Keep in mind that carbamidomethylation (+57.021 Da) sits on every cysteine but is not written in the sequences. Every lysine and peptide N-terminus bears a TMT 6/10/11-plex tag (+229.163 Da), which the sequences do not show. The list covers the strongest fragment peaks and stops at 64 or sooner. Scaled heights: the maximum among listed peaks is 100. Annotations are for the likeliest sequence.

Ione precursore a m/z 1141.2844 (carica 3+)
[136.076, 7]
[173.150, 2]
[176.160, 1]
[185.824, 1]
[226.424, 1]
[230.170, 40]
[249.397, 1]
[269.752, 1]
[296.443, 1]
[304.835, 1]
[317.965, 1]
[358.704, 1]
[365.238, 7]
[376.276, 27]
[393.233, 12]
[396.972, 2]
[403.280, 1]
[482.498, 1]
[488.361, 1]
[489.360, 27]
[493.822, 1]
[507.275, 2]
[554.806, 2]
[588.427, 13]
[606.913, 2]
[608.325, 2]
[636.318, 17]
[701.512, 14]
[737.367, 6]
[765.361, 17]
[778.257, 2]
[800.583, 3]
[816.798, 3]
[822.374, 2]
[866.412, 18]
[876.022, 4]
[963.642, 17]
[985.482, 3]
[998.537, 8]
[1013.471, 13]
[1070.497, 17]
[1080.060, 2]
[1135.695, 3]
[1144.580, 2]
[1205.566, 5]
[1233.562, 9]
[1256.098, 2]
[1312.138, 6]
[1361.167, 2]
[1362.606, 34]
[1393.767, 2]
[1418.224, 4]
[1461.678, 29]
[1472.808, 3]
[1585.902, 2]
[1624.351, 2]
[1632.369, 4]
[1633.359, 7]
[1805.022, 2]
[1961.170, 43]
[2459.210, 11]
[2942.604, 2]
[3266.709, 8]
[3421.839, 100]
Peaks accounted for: y1 +K 376.276, y2 +L 489.360, y3 +V 588.427, y4 +L 701.512, y5 +V 800.583, y6 +Y 963.642, y8 +GD 1135.695, y10 +EE 1393.767, y11^2+ +K 876.022, y13 +PI 1961.170, b1 +Y 393.233, b2 +N 507.275, b3 +E 636.318, b4 +E 765.361, b5 +T 866.412, b6 +F 1013.471, b7 +G 1070.497, b8 +Y 1233.562, b9 +E 1362.606, b10 +V 1461.678, b17 2459.210, b19^2+ +YV 1361.167, a1 365.238, a3 608.325, a4 737.367, a6 985.482, a8 1205.566, precursor 3421.839, imm(Y) 136.076, whole tag 230.170
Leading candidate: YNEETFGYEVPIKEEGDYVLVLK
Conf.: 99%
Explained intensity: 86%; Precursor neutral mass: 3420.831 Da; Order taken from the database: P11-I12, G16-D17

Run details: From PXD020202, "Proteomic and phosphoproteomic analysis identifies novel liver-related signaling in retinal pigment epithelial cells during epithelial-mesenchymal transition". The sample was obtained from Homo sapiens. Sample details: strain: hiPSC-derived retinal pigment epithelium (from IMR-90 fibroblast iPSCs); material: cells. Proteins were proteolysed with trypsin. The instrument was Q Exactive. Peaks come from MaxQuant's processed lists, in which most multiply charged fragments are given as 1+.